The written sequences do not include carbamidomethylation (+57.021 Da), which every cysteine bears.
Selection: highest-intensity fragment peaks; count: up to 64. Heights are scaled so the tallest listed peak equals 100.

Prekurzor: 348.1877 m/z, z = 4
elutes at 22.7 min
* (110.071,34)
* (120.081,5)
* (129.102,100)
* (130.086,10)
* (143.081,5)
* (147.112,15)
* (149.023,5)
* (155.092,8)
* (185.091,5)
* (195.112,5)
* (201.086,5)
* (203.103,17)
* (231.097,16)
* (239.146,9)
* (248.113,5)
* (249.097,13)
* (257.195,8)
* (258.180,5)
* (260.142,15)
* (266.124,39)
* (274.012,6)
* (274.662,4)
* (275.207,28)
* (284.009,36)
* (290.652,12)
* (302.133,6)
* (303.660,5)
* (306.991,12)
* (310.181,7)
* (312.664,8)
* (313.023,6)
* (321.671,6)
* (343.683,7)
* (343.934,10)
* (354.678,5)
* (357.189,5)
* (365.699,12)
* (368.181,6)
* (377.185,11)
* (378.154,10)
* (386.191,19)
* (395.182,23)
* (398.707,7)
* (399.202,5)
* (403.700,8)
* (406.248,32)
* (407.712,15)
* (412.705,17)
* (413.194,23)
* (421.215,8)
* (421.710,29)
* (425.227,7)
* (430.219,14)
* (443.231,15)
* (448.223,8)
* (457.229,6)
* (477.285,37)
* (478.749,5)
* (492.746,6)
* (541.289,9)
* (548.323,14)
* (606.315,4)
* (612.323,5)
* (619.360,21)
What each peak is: 147.112 [y1], 275.207 [y2], 406.248 [y3], 477.285 [y4], 239.146 [y4^2], 548.323 [y5], 274.662 [y5^2], 619.360 [y6], 310.181 [y6^2], 425.227 [y8^2], 266.124 [b2], 413.194 [b3], 541.289 [b4], 321.671 [b5^2], 386.191 [b6^2], 421.710 [b7^2], 457.229 [b8^2], 492.746 [b9^2], 129.102 [y1-18], 130.086 [y1-17], 257.195 [y2-18], 258.180 [y2-17], 195.112 [y3-17^2], 365.699 [y7-18^2], 248.113 [b2-18], 249.097 [b2-17], 395.182 [b3-18], 312.664 [b5-18^2], 377.185 [b6-18^2], 412.705 [b7-18^2], 448.223 [b8-18^2], 343.683 [precursor-18^4], 343.934 [precursor-17^4], 143.081 [internal AA], 201.086 [internal EA], 203.103 [internal TE-28], 231.097 [internal TE], 260.142 [internal MK], 302.133 [internal TEA], 110.071 [imm(H)], 120.081 [imm(F)]
Best hit: HQFKTEAAAMKK
Confidence: 0.99
PTMs: none; Theoretical neutral mass: 1388.7235 Da; Matched intensity: 76%; Backbone bonds with an ion: 10 of 11; From protein: Centrosomal AT-AC splicing factor (CENATAC, Q86UT8); Observed mass: 1388.722 Da

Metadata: Sampled organism(s): Homo sapiens. Proteolysis was carried out with trypsin. Fragmentation technique: HCD.